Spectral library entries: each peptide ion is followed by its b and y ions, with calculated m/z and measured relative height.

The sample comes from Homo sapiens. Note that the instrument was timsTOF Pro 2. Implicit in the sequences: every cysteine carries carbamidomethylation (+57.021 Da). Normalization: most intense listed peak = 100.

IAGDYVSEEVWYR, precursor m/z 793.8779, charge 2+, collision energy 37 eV
338.182 | 33 y2
357.177 | 62 b4
520.240 | 28 b5
524.262 | 41 y3
619.309 | 41 b6
623.330 | 36 y4
706.341 | 27 b7
752.373 | 24 y5
881.415 | 29 y6
964.426 | 7 b9
968.447 | 100 y7
1063.494 | 16 b10
1067.516 | 39 y8
1230.579 | 20 y9
1402.627 | 17 y11
1473.664 | 14 y12

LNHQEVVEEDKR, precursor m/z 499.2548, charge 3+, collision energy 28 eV
303.214 | 73 y2
311.651 | 41 b5++
338.667 | 41 y5++
361.185 | 35 b6++
365.193 | 18 b3
388.201 | 7 y6++
418.241 | 20 y3
437.735 | 39 y7++
493.252 | 36 b4
502.256 | 29 y8++
547.283 | 40 y4
566.286 | 49 y9++
622.294 | 76 b5
634.815 | 28 y10++
676.326 | 82 y5
691.837 | 30 y11++
721.363 | 100 b6
775.394 | 61 y6
820.431 | 33 b7
949.474 | 7 b8

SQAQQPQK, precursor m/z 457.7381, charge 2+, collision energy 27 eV
216.098 | 40 b2
275.171 | 17 y2
287.135 | 35 b3
372.224 | 100 y3
415.194 | 8 b4
500.283 | 28 y4
543.252 | 45 b5
628.341 | 50 y5
640.305 | 19 b6
699.378 | 94 y6

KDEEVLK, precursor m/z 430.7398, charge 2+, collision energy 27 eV
244.129 | 8 b2
260.197 | 50 y2
359.265 | 22 y3
373.172 | 22 b3
488.308 | 29 y4
502.214 | 38 b4
601.283 | 62 b5
617.350 | 48 y5
714.367 | 41 b6
732.377 | 100 y6

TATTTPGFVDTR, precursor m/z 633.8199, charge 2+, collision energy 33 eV
274.140 | 23 b3
276.167 | 11 y2
375.187 | 21 b4
391.194 | 52 y3
476.235 | 45 b5
490.262 | 24 y4
573.288 | 38 b6
637.330 | 54 y5
694.352 | 20 y6
791.405 | 100 y7
892.452 | 24 y8
993.500 | 59 y9
1094.548 | 9 y10

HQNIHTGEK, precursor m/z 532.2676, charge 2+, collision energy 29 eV
266.125 | 33 b2
276.155 | 29 y2
333.177 | 55 y3
380.168 | 53 b3
434.225 | 65 y4
493.252 | 100 b4
571.283 | 55 y5
630.311 | 31 b5
684.367 | 53 y6
731.358 | 13 b6
798.410 | 64 y7
917.422 | 55 b8
926.469 | 55 y8